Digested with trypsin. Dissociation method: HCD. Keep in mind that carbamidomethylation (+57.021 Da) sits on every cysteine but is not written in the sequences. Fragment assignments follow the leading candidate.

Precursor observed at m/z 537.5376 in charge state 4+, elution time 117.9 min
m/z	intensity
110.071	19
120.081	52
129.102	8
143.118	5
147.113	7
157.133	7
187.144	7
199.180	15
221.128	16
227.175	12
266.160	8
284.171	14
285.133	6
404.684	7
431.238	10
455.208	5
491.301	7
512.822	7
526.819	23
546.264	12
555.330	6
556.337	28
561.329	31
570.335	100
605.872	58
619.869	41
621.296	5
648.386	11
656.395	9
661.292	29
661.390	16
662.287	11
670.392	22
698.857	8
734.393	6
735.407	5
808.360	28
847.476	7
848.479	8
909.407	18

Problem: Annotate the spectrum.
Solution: 147.11 (y1 +K), 284.17 (y2 +H), 431.24 (y3 +F), 546.26 (y4 +D), 661.29 (y5 +D), 808.36 (y6 +F), 404.68 (y6 2+), 909.41 (y7 +T), 455.21 (y7 2+), 491.30 (b10 2+), 526.82 (b11 2+ +A), 570.34 (b12 2+ +S), 619.87 (b13 2+ +V), 670.39 (b14 2+ +T), 129.10 (y1-H2O), 266.16 (y2-H2O), 561.33 (b12-H2O 2+), 661.39 (b14-H2O 2+), 735.41 (b15-NH3 2+), 157.13 (a2), 285.13 (int(FH)), 110.07 (immonium H), 120.08 (immonium F)

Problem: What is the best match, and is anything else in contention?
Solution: AIASRVRGAVASVTFDDFHK
Probability: 0.99

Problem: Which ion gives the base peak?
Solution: m/z 570.335 corresponds to b12 2+, i.e. the first 12 residues (AIASRVRGAVAS), charge 2+.

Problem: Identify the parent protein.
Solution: Major vault protein (MVP, Q14764), residues 574 to 593.